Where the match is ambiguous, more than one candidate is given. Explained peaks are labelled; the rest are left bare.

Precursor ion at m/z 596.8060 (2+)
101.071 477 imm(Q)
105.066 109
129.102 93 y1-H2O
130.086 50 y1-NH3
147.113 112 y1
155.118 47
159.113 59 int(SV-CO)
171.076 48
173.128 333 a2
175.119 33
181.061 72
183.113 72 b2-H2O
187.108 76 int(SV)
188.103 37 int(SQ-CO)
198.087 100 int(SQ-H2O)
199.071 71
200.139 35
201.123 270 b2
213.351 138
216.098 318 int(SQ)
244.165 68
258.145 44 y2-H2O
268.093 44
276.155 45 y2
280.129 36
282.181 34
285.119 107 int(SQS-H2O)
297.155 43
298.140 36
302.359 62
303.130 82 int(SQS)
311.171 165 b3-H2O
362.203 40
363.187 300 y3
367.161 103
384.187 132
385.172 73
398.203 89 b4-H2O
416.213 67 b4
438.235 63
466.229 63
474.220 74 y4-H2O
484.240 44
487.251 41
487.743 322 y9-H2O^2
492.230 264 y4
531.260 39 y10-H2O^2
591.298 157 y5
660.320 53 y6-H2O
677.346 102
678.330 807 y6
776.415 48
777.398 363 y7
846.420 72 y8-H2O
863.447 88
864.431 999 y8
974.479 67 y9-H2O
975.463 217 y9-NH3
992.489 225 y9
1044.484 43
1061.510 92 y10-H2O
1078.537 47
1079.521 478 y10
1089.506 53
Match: ISQSVSVESQ(deam)K
Confidence in the match: high
Modifications: deamidation on Q10; Elemental formula: C49H85N13O21; Monoisotopic mass: 1191.5983 Da; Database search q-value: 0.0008; Measured neutral mass: 1191.597 Da

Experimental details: The sample was sourced from Legionella pneumophila. Proteins were proteolysed with trypsin. Spectra were recorded on Q Exactive using HCD fragmentation.